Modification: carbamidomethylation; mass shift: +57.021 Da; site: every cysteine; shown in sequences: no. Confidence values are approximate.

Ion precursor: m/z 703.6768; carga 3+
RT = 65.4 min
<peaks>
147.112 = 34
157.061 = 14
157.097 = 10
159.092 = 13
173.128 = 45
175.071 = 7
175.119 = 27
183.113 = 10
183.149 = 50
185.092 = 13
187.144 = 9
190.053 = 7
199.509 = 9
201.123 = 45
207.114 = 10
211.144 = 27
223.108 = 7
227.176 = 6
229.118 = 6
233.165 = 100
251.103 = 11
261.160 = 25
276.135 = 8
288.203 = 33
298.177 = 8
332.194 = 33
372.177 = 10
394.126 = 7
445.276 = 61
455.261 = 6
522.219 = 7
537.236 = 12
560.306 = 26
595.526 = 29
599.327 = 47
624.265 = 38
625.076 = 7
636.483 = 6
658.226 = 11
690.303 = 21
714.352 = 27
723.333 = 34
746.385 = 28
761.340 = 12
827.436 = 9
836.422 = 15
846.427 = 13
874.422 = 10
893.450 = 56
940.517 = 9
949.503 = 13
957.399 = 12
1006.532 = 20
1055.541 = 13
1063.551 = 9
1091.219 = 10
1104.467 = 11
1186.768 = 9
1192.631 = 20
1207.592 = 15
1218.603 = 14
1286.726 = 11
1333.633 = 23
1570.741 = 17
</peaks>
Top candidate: SDYSPIIDYDLIDHISSR (0.90)
PTMs: none
Monoisotopic mass: 2108.0062 Da
Cleavages seen: 8 of 17
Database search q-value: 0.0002
Source protein: isoleucine--tRNA ligase (A0A3Q0KLJ7)
Protein positions: 491-508
Observed mass: 2108.009 Da
Order not shown by the fragments: S1-I7, H14-S17
Peak annotations:
* 175.119 = y1+
* 599.327 = y5+
* 714.352 = y6+
* 827.436 = y7+
* 940.517 = y8+
* 1055.541 = y9+
* 1218.603 = y10+
* 1333.633 = y11+
* 175.071 = a2+

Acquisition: Sample origin: Schistosoma mansoni. Conditions of this sample: material: esophageal fragment; time: adult, 45 days after mouse infection. enzyme=trypsin.